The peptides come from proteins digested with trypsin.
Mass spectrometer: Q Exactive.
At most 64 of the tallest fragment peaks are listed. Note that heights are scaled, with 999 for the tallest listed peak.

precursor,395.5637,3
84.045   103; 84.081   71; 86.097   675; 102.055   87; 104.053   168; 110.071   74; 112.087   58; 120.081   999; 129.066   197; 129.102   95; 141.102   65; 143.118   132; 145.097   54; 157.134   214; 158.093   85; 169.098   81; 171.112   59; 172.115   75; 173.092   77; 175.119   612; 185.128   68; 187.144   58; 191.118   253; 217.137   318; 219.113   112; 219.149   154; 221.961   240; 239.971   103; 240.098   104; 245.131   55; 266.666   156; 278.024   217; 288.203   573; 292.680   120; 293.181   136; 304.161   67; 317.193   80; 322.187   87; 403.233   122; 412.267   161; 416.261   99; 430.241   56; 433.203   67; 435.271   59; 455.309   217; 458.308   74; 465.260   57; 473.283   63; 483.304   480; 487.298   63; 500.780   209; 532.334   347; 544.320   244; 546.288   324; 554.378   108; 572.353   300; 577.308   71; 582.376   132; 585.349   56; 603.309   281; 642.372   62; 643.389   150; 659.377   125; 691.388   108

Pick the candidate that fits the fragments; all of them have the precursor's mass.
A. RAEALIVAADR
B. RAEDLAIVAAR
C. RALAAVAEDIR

C fits best. b and y ions matched to peaks: 1 for A, 3 for B and 7 for C.

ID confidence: 99%
Marked peaks: imm E-H2O at 84.05; imm L/I at 86.10; imm E at 102.06; imm R-NH3 at 112.09; y1-NH3 at 158.09; y1 at 175.12; y2 at 288.20; y3 at 403.23; b4 at 412.27; a5 at 455.31; b5 at 483.30; a6 at 554.38; b6 at 582.38; y5 at 603.31